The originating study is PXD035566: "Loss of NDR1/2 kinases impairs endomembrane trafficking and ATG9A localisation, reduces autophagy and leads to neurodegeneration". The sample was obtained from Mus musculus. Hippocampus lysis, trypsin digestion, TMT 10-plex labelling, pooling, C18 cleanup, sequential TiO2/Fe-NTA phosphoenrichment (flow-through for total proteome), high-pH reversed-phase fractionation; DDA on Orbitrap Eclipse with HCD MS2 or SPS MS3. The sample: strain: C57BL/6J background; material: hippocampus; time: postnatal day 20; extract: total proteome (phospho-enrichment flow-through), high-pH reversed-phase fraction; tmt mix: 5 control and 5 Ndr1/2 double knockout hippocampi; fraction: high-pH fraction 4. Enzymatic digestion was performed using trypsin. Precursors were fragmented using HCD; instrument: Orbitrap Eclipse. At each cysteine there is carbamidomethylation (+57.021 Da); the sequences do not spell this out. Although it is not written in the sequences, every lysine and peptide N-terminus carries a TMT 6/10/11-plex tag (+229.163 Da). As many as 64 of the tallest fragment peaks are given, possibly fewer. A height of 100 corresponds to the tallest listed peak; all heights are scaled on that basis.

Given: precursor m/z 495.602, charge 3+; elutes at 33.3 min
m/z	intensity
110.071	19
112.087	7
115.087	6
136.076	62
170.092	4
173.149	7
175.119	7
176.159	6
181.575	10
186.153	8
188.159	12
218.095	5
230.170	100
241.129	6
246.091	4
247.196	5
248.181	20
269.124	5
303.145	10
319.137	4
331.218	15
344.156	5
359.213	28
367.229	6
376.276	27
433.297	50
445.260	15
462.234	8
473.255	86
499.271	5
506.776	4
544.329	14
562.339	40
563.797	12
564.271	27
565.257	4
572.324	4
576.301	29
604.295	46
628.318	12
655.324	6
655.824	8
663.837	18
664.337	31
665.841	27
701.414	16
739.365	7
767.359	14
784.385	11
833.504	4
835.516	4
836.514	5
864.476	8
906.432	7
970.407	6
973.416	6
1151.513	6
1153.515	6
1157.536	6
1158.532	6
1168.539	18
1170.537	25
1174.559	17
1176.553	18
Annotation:
* 376.276 = y(1) +K
* 433.297 = y(2) +G
* 562.339 = y(3) +E
* 506.776 = y(6)^2 +MYR
* 563.797 = y(7)^2 +N
* 359.213 = b(1) +E
* 473.255 = b(2) +N
* 604.295 = b(3) +M
* 767.359 = b(4) +Y
* 462.234 = b(5)^2 +R
* 544.329 = y(3)-18
* 701.414 = y(4)-17
* 864.476 = y(5)-17
* 906.432 = b(5)-17
* 331.218 = a(1)
* 445.260 = a(2)
* 576.301 = a(3)
* 739.365 = a(4)
* 218.095 = internal NM-28
* 246.091 = internal NM
* 565.257 = internal NMYR
* 112.087 = imm(R-17)
* 136.076 = imm(Y)
* 230.170 = whole tag
Top hit: ENMYREGK
Certainty: very strong
Modifications: only the fixed ones; Formula: C58[13C]8H107N15[15N]2O19S; Monoisotopic mass: 1483.7859 Da; Backbone bonds with an ion: 7 of 7; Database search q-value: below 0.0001; Protein: Excitatory amino acid transporter 1 (Slc1a3, P56564); Position in protein: 153-160